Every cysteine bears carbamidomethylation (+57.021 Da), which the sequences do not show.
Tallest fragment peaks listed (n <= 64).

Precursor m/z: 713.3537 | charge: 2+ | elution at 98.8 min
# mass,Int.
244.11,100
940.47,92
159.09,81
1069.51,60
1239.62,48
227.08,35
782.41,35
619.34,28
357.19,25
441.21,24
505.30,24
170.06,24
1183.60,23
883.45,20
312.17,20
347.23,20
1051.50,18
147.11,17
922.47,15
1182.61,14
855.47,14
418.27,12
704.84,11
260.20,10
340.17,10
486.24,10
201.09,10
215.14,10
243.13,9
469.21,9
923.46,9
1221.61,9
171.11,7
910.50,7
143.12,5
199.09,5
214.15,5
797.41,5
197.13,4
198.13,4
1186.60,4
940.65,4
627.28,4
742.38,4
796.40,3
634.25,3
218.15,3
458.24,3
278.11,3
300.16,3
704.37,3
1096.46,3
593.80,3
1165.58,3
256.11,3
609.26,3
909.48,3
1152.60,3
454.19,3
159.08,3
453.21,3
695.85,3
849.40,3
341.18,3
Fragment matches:
mz,ion
147.11,y1+ +K
260.20,y2+ +L
347.23,y3+ +S
418.27,y4+ +A
505.30,y5+ +S
619.34,y6+ +N
782.41,y7+ +Y
883.45,y8+ +T
940.47,y9+ +G
1069.51,y10+ +E
1239.62,y12+ +GL
244.11,b2+ +WG
357.19,b3+ +L
486.24,b4+ +E
922.47,y9-H2O+
1165.58,y11-NH3+
1221.61,y12-H2O+
458.24,a4+
704.84,precursor-NH3++
143.12,internal GL-CO
159.08,internal GT
171.11,internal GL
215.14,internal LE-CO
243.13,internal LE
278.11,internal YN
300.16,internal GLE
159.09,immonium W
Interpretation: WGLEGTYNSASLK (confidence 0.99)
Modifications: none; Elemental formula: C64H96N16O21; Precursor error: -0.5 ppm; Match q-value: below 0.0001; Source protein: Outer membrane protein beta-barrel domain-containing protein (Bd1475, Q6MMZ4); Observed mass: 1424.693 Da; Order not fixed by the main ion series: none

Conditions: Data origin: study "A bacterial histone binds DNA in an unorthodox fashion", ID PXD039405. Proteolysis: trypsin. Fragmented by HCD.